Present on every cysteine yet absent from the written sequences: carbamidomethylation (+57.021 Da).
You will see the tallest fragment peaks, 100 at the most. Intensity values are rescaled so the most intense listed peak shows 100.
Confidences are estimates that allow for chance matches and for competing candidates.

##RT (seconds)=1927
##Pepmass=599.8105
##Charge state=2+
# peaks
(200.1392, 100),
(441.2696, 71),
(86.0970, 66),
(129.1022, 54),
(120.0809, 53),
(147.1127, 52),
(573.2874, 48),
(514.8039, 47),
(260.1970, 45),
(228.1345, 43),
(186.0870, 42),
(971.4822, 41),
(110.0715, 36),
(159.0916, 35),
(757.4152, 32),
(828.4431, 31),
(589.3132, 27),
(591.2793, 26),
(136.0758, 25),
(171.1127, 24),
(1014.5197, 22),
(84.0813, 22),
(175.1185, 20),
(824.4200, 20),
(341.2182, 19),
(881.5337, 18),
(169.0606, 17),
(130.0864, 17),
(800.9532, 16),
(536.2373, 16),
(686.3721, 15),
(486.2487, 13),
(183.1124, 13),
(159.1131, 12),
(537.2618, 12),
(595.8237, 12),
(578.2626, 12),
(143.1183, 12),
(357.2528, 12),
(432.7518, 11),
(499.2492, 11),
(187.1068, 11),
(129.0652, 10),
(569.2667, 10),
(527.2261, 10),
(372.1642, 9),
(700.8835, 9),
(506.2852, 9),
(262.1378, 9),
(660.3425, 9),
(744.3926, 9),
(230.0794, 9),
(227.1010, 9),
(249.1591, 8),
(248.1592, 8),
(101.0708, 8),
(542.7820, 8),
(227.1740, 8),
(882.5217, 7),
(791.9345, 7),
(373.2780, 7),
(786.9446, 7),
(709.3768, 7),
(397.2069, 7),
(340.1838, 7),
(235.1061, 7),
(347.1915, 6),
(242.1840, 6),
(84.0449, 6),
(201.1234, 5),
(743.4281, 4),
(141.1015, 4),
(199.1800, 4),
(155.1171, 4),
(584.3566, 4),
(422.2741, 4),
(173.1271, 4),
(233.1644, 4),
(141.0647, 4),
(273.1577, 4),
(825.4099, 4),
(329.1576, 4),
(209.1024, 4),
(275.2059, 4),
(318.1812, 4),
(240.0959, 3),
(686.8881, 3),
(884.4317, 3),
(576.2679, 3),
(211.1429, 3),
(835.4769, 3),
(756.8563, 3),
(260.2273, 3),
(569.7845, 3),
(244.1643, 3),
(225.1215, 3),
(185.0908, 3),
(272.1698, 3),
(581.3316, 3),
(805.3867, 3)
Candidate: NLFDESAFKK - high, 99%
Mods: none
Source protein: Glyoxylate reductase/hydroxypyruvate reductase (PSYICH_LOCUS15204, A0A9P0DAR6)
Protein positions: 252-261
Organism: Psylliodes chrysocephalus
Order taken from the database: E5-A7
Fragment matches: immonium E-18 = 84.0449, immonium K-17 = 84.0813, immonium L/I = 86.0970, immonium F = 120.0809, y1-18 = 129.1022, y1-17 = 130.0864, y1 = 147.1127, a2 = 200.1392, b2 = 228.1345, y2 = 275.2059, y3 = 422.2741, y8^2+ = 486.2487, y9^2+ = 542.7820, y6 = 709.3768, y7 = 824.4200, y8 = 971.4822
Further peaks fit a co-eluting peptide: GQWAALPEAEK, charge 2, m/z 600.31; its peaks: b2 = 186.0870, y3 = 347.1915, b3 = 372.1642, y5 = 573.2874, y6 = 686.3721, y8 = 828.4431, y9 = 1014.5197

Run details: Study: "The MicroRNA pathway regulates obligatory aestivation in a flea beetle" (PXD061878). Taxon: Psylliodes chrysocephalus. Sample conditions: material: whole body, adult females (pool of 4). Proteolytic enzyme: trypsin. Acquisition details: instrument Q Exactive, fragmentation HCD.